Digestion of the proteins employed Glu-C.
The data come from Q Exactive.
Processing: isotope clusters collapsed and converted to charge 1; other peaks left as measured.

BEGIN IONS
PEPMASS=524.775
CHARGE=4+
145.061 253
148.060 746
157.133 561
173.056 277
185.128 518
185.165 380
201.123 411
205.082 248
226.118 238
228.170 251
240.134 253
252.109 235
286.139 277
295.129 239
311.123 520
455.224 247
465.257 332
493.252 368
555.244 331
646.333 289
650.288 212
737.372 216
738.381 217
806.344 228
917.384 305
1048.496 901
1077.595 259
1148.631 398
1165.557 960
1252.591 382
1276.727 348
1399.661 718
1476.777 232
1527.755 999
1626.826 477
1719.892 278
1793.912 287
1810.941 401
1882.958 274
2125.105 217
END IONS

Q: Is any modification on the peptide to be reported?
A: Modifications to report: none.

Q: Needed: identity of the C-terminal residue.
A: E, that is, glutamate.

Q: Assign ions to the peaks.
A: 148.060 [y1 +E], 205.082 [y2 +G], 455.224 [y4 +HI], 1165.557 [y10], 1252.591 [y11 +S], 1399.661 [y12 +F], 1527.755 [y13 +K], 1626.826 [y14 +V], 1810.941 [y16 +AI], 173.056 [b2 +GD], 286.139 [b3 +L], 1793.912 [y16-NH3], 145.061 [a2], 157.133 [internal-LA-CO], 185.128 [internal-LA], 228.170 [internal-VK]

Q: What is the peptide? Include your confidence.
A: GDLAIVKFSPNEQNKHIGE, 99%

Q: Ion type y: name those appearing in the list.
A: y1, y2, y4, y10, y11, y12, y13, y14 and y16.